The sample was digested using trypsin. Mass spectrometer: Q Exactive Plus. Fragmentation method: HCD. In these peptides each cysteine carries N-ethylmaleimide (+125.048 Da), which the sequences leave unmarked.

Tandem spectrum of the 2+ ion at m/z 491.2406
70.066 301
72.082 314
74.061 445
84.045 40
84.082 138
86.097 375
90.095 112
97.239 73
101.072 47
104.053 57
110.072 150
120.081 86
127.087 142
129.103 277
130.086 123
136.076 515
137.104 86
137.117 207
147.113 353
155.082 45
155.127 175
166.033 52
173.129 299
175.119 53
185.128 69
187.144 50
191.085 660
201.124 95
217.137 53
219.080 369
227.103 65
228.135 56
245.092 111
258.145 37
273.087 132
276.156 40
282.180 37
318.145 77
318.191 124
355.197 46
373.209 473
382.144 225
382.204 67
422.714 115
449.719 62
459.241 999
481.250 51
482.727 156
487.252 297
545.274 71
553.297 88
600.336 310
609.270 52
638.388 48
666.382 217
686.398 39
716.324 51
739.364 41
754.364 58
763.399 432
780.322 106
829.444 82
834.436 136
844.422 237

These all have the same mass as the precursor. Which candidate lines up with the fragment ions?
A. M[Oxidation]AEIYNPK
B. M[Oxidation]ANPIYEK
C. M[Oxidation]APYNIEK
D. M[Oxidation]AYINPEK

It's D: M[Oxidation]AYINPEK.

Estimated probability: 99%
Fragment ions: 70.066 P immonium | 84.045 E-H2O immonium | 84.082 K-NH3 immonium | 86.097 L/I immonium | 104.053 M immonium | 129.103 y1-H2O | 130.086 y1-NH3 | 136.076 Y immonium | 147.113 y1 | 155.082 b2-CH4SO | 191.085 a2 | 219.080 b2 | 227.103 internal PE | 228.135 internal IN | 258.145 y2-H2O | 276.156 y2 | 318.145 b3-CH4SO | 355.197 y3-H2O | 373.209 y3 | 382.144 b3 | 382.204 y6++ | 459.241 prec-CH4SO++ | 482.727 prec-NH3++ | 487.252 y4 | 545.274 b5-CH4SO | 600.336 y5 | 609.270 b5 | 763.399 y6 | 834.436 y7